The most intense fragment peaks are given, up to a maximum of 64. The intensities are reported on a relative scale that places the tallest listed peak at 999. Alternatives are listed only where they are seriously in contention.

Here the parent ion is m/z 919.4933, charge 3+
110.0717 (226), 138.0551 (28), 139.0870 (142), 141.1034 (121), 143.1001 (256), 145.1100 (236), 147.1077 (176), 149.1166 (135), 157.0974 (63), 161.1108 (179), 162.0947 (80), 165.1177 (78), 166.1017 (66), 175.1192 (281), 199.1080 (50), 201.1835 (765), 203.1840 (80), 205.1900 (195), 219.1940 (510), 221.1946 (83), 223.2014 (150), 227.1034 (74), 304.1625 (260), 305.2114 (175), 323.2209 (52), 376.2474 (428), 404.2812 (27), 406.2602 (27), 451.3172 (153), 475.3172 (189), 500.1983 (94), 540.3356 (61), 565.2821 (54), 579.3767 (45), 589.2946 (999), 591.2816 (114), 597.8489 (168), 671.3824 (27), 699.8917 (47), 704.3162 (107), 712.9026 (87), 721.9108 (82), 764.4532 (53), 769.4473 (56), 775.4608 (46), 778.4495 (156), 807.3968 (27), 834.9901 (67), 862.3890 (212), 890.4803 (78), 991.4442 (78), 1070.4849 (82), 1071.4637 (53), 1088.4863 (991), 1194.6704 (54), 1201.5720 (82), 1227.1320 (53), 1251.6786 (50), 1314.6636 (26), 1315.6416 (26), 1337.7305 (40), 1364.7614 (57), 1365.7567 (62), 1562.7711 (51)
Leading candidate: (itraq8)-AVGK(itraq8)DDFTLIPEGTNGVEER as its M+1 isotope
Confidence in the match: 90%
Modifications: an iTRAQ 8-plex tag on the N-terminus and an iTRAQ 8-plex tag on K4
Fragment ions: y1+ = 175.12; y2+ = 304.16; whole tag = 305.21; b1+ = 376.25; b2+ = 475.32; b5++ = 540.34; y5+ = 589.29; b6++ = 597.85; b7++ = 671.38; b8-H2O++ = 712.90; b8++ = 721.91; b9-H2O++ = 769.45; b9++ = 778.45; b10++ = 834.99; y10-NH3+ = 1070.48

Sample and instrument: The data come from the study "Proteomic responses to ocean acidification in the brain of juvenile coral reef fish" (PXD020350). Sample species: Acanthochromis polyacanthus. The sample: material: whole brain; time: juvenile, 5 weeks old; extract: protein, tryptic peptides, SCX fractionated; mixed channels: control and elevated CO2 (short-term, long-term, inter-generational) for sensitive and tolerant parental phenotypes. Proteins were subjected to digestion with trypsin. For these measurements the instrument was Q Exactive HF.